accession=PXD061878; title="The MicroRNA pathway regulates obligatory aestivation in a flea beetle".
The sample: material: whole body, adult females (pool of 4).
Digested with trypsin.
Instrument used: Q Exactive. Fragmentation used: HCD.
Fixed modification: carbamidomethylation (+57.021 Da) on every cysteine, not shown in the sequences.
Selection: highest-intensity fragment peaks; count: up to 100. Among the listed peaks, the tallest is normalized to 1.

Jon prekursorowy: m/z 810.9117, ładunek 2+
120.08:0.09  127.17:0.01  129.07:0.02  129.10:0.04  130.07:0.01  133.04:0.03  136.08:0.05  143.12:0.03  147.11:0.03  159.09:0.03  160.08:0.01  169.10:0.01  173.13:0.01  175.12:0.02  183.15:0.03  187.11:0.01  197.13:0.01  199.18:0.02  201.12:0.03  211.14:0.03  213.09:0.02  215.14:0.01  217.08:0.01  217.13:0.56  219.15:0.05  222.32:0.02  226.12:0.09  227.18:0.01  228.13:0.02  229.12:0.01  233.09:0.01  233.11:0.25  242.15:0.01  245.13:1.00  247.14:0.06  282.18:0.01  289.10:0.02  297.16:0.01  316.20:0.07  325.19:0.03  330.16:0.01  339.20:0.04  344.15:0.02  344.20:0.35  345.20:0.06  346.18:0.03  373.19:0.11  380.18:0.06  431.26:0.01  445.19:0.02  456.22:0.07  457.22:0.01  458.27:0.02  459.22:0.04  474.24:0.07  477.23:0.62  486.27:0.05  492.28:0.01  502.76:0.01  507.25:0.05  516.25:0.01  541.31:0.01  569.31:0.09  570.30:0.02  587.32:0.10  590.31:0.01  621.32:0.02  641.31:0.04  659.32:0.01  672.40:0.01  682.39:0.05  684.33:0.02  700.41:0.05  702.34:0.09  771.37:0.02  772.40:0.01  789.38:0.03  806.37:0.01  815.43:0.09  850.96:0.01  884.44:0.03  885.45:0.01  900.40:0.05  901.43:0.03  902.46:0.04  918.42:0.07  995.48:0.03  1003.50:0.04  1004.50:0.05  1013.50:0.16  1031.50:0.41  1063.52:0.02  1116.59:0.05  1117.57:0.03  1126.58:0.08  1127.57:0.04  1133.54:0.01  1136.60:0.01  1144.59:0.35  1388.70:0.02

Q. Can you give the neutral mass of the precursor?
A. Applying (m/z − 1.00728) × 2 yields 1619.809 Da.

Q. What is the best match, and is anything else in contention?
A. LPQFTIDSEIPFVD (confidence 0.99)

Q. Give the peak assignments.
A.
PF internal 245.13
y4 477.23
PF-CO internal 217.13
b9 1031.50
PFV internal 344.20
b10 1144.59
y2 233.11
b9-H2O 1013.50
PQF internal 373.19
b5 587.32
PQ internal 226.12
b5-H2O 569.31
PQFTID internal 702.34
b7 815.43
imm. F 120.08
b10-H2O 1126.58
PQFT internal 474.24
FV internal 247.14
y3 380.18
a10 1116.59
FV-CO internal 219.15
b6-H2O 682.39
b4 486.27
b8 902.46
b3 339.20
b10-NH3 1127.57
y4-H2O 459.22
a2 183.15
ID-CO internal 201.12
b2 211.14
IDSE internal 445.19
a4 458.27
b12 1388.70
SE internal 217.08
TI-H2O internal 197.13
TID internal 330.16
ID internal 229.12
TI internal 215.14
y5 590.31

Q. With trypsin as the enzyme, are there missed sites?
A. No site was missed.